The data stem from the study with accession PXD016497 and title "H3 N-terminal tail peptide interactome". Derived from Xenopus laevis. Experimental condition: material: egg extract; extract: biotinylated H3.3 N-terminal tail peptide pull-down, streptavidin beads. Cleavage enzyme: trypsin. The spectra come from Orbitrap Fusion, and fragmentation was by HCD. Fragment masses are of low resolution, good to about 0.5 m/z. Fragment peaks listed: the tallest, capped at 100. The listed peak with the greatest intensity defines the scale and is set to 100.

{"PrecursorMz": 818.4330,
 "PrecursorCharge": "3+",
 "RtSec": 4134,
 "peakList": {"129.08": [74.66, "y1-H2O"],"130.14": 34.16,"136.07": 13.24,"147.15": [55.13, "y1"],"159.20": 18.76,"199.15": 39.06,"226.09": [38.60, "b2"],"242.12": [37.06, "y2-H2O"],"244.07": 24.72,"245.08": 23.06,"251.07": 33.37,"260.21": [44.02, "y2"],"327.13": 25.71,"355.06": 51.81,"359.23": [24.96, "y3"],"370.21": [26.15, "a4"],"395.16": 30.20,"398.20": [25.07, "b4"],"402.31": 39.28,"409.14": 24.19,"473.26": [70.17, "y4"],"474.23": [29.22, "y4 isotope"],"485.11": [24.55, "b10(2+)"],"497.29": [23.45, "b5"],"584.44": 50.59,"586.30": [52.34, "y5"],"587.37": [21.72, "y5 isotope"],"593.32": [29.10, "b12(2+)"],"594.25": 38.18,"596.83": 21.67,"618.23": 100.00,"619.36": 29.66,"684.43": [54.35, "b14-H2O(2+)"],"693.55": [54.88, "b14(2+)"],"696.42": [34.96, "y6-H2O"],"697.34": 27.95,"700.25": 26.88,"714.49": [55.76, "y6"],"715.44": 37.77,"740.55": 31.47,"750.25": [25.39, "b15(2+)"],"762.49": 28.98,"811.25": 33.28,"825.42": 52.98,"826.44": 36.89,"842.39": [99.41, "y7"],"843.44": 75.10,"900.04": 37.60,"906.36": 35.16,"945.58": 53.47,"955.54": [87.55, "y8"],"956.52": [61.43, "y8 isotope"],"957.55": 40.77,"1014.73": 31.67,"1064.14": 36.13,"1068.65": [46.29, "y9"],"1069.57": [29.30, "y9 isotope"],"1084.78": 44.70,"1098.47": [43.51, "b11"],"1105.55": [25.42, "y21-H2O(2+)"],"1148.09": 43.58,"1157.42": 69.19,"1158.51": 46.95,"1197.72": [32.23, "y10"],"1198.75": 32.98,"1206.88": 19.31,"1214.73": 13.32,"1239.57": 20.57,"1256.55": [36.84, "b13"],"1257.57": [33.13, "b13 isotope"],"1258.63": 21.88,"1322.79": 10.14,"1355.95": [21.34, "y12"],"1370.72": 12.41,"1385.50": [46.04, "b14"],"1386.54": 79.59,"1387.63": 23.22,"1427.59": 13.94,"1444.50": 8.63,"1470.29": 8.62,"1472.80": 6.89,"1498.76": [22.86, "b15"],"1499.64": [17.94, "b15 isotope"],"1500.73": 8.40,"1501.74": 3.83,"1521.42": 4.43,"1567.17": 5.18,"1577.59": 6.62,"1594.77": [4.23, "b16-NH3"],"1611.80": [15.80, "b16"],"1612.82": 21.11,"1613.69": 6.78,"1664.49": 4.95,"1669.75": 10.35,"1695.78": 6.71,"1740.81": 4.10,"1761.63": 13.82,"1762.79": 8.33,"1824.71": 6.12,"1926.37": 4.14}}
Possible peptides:
#1 KPATVGNGEDESAELIQQINVLK - confident
Modifications: none
Molecular formula: C105H177N29O38
Error: -1.5 ppm
Explained intensity: 45%
Bonds covered: 16 of 22
Measured neutral mass: 2452.277 Da
Residues the ladder does not order: K1-P2, A3-T4, G6-D10